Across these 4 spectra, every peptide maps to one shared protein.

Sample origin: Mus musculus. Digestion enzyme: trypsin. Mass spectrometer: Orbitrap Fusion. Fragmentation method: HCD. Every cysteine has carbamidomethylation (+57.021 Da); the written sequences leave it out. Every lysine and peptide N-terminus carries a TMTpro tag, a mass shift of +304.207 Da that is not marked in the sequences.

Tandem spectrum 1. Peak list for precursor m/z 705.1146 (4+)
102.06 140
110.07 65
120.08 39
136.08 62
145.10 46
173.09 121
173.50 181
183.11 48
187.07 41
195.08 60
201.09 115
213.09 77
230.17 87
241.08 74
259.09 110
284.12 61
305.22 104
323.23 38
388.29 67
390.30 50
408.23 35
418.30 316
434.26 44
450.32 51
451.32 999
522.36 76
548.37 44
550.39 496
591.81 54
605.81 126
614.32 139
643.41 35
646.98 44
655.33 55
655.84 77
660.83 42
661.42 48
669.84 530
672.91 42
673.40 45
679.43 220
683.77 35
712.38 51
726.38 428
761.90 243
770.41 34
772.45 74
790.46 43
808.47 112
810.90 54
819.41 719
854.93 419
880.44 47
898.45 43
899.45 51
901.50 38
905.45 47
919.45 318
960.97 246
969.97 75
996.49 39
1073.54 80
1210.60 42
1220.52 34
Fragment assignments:
y1	451.32
y2	550.39
y3	679.43
y4	808.47
b1	418.30
b3	643.41
b4	772.45
b5	901.50
b7	1073.54
b8	1210.60
b8^2	605.81
b9^2	669.84
b10^2	726.38
b11^2	761.90
b12^2	819.41
b13^2	854.93
b14^2	919.45
b15^2	969.97
y3-H2O	661.42
y4-H2O	790.46
b9-H2O^2	660.83
b12-NH3^2	810.90
b15-H2O^2	960.97
b16-H2O^2	996.49
a1	390.30
internal-TA-CO	145.10
internal-TA	173.09
internal-EG	187.07
internal-AE	201.09
internal-EE-H2O	241.08
internal-EE	259.09
immonium E	102.06
immonium H	110.07
tag ion	305.22
Peptide candidates:
1. LPQEEGDHQIADAETAEEVK (99%)

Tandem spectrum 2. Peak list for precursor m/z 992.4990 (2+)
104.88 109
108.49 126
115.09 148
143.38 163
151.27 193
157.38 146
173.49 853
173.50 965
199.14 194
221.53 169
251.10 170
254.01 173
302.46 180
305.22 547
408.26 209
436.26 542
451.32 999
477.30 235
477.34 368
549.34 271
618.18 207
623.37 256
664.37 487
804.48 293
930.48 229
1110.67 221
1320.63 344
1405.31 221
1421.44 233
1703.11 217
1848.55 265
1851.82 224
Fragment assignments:
y1	451.32
y3	623.37
y5	930.48
y8	1320.63
b1	436.26
b2	549.34
b3	664.37
a1	408.26
tag ion	305.22
Peptide candidates:
1. MLDNFECFGDK (90%)

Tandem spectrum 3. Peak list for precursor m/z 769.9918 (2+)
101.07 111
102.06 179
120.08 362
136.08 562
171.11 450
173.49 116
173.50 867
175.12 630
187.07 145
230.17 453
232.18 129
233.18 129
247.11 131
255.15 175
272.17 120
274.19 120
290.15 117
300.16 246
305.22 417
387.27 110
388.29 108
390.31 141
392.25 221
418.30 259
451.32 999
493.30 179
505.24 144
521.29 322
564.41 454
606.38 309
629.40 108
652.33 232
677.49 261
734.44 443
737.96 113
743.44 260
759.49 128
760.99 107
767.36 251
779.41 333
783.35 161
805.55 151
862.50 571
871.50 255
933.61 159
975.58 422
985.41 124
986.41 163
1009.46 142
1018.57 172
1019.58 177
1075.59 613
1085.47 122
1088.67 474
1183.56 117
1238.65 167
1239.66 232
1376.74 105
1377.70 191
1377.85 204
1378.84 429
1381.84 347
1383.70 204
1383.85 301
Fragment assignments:
y1	451.32
y2	564.41
y3	677.49
y4	805.55
y5	933.61
b1	392.25
b2	493.30
b3	606.38
b4	734.44
b5	862.50
b6	975.58
b7	1088.67
prec-H2O^2	760.99
immonium Q	101.07
tag ion	305.22
Peptide candidates:
1. STLQQLLK (99%)

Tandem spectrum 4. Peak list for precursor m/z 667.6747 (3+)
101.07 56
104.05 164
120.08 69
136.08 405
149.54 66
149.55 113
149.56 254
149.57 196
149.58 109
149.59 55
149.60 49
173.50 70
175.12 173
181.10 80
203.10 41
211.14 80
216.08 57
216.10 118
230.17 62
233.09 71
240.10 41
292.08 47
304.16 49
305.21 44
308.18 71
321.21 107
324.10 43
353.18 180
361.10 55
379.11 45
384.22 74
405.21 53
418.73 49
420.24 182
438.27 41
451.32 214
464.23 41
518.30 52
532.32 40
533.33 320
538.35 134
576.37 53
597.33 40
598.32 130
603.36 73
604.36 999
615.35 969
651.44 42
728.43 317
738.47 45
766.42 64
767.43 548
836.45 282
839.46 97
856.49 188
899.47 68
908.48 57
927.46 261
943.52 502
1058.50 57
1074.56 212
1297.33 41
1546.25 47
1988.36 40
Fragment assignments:
y1	175.12
y2	304.16
y3	405.21
y4	518.30
y5	615.35
y5^2	308.18
y6	728.43
y7	856.49
y8	943.52
y9	1074.56
b1	420.24
b2	533.33
b3	604.36
b4	767.43
b5	927.46
b6	1058.50
y5-H2O	597.33
y5-NH3	598.32
y7-NH3	839.46
a3	576.37
internal-LP	211.14
internal-SQ	216.10
internal-CM	292.08
internal-YC	324.10
internal-CMS-H2O	361.10
internal-CMS	379.11
immonium Q	101.07
immonium M	104.05
immonium Y	136.08
tag ion	305.21
Peptide candidates:
1. DLAYCMSQLPLTER (99%)

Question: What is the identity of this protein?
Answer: Condensin complex subunit 1 (Ncapd2, Q8K2Z4).

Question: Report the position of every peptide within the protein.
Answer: STLQQLLK (488-495), LPQEEGDHQIADAETAEEVK (496-515), DLAYCMSQLPLTER (1215-1228), MLDNFECFGDK (1233-1243).

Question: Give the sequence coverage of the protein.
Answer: A total of 53 of 1392 residues (4%).